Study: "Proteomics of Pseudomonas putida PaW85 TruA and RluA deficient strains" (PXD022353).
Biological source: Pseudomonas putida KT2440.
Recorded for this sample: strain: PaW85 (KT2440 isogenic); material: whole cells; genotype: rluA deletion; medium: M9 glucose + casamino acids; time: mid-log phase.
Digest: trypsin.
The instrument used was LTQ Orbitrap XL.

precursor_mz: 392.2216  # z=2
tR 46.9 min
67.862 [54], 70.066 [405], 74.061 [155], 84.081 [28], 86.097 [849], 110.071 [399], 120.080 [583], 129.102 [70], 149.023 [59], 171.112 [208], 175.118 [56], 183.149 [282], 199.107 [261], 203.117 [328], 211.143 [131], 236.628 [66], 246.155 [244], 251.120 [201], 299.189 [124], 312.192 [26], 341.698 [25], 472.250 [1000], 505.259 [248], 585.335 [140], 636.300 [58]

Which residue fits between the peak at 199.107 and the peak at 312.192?
A residue mass of 113.084, that of leucine or isoleucine (L/I), matches the observed gap of 113.085.

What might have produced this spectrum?
1. TPIPEAR: 99%

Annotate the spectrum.
70.066 (imm. P) | 74.061 (a1+) | 86.097 (imm. L/I) | 171.112 (a2+) | 175.118 (y1+) | 183.149 (int(PI-CO)) | 199.107 (b2+) | 211.143 (int(PI)) | 236.628 (y4++) | 246.155 (y2+) | 312.192 (b3+) | 341.698 (y6++) | 472.250 (y4+) | 585.335 (y5+)